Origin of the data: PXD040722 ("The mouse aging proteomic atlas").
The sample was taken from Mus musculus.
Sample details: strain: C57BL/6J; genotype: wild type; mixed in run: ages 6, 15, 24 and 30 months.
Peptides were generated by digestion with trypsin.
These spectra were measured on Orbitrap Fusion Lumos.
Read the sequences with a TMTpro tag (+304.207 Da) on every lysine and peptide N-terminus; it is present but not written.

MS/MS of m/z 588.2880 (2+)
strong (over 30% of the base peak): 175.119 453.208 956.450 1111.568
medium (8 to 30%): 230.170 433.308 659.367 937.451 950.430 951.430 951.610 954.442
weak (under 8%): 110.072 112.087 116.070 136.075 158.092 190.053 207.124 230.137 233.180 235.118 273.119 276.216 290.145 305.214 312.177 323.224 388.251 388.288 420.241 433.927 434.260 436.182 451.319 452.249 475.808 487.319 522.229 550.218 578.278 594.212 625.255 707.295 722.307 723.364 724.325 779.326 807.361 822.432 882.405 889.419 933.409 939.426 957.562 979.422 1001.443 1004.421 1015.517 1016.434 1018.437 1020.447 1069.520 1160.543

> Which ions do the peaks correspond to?
175.119 -> y1 | 290.145 -> y2 | 453.208 -> y3 | 625.255 -> y5 | 724.325 -> y6 | 452.249 -> b1 | 723.364 -> b4 | 158.092 -> y1-17 | 273.119 -> y2-17 | 436.182 -> y3-17 | 707.295 -> y6-17 | 487.319 -> b2-64 | 659.367 -> b4-64 | 822.432 -> b5-64 | 937.451 -> b6-64 | 112.087 -> imm R-17 | 136.075 -> imm Y | 305.214 -> tag ion

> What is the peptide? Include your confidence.
- M(+15.99)VGDYDR	almost certain, 99%

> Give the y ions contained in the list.
y1, y2, y3, y5 and y6.

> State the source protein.
Occludin (Ocln, Q61146), residues 512 to 518.

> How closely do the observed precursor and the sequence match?
Error in ppm: +0.1 (calculated m/z 588.2879).